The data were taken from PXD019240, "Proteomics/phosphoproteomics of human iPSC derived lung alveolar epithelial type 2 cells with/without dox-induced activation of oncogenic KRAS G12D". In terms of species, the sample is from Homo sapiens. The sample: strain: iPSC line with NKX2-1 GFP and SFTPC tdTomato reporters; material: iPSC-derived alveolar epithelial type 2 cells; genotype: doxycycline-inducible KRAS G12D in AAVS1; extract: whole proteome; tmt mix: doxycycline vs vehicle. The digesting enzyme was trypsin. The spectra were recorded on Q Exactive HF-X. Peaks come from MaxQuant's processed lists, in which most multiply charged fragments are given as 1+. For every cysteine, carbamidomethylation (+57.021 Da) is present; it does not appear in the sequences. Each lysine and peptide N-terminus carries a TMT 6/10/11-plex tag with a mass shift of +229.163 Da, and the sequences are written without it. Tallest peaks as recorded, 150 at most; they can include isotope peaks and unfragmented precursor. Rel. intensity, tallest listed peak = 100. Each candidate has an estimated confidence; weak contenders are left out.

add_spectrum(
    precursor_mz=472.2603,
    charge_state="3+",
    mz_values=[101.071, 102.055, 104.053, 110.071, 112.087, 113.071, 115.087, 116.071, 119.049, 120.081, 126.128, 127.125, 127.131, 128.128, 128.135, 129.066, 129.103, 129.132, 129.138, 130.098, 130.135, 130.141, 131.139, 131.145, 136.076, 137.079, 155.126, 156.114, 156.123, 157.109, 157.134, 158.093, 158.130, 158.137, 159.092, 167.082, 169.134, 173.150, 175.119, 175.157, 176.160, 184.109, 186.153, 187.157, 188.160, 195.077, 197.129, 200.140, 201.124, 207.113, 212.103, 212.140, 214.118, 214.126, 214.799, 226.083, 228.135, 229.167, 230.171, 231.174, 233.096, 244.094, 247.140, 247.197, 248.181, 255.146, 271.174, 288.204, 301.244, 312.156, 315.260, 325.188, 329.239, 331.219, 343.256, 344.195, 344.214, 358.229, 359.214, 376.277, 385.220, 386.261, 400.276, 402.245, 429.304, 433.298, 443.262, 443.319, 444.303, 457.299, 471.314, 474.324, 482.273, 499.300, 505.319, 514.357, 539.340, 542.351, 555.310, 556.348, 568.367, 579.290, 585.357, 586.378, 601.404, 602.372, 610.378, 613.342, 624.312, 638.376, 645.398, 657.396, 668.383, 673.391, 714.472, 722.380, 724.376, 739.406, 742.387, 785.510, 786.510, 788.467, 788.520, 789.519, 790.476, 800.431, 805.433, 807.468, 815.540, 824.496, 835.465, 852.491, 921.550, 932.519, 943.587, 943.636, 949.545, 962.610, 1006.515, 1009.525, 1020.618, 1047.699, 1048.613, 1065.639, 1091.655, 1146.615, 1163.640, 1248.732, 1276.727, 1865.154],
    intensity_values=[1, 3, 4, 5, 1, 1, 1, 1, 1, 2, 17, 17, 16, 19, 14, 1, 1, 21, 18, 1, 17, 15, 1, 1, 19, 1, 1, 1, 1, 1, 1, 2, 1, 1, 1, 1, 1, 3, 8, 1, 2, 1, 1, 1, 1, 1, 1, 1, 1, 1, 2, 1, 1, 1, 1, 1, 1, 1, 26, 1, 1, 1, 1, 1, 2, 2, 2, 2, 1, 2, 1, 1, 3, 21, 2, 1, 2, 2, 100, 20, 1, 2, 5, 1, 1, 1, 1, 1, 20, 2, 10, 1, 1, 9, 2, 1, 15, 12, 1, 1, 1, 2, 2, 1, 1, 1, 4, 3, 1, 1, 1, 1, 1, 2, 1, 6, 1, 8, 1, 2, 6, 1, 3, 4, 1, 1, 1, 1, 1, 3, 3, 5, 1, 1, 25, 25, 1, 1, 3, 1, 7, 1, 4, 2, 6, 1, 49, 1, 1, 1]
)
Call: VAAAMENPNLR - 90%
Modified residues: only the fixed ones
Theoretical neutral mass: 1413.7601 Da
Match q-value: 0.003
Taxon: Homo sapiens
Neutral mass: 1413.759 Da
Fragment matches:
ion	m/z
y1 +R	175.12
y2 +L	288.20
y3 +N	402.25
y4 +P	499.30
y5 +N	613.34
y6 +E	742.39
b1 +V	329.24
b2 +A	400.28
b4 +AA	542.35
b5 +M	673.39
y1-H2O	157.11
y1-NH3	158.09
y2-NH3	271.17
y3-NH3	385.22
y4-NH3	482.27
y6-H2O	724.38
a1	301.24
a3	443.32
a4	514.36
a5	645.40
Imm-E	102.06
Imm-M	104.05
Imm-R-NH3	112.09
tag ion	230.17
tag reporter	126.13
tag reporter	127.13
tag reporter	127.13
tag reporter	128.13
tag reporter	128.14
tag reporter	129.13
tag reporter	129.14
tag reporter	130.14
tag reporter	130.14
tag reporter	131.14
tag reporter	131.15
tag ion isotope	231.17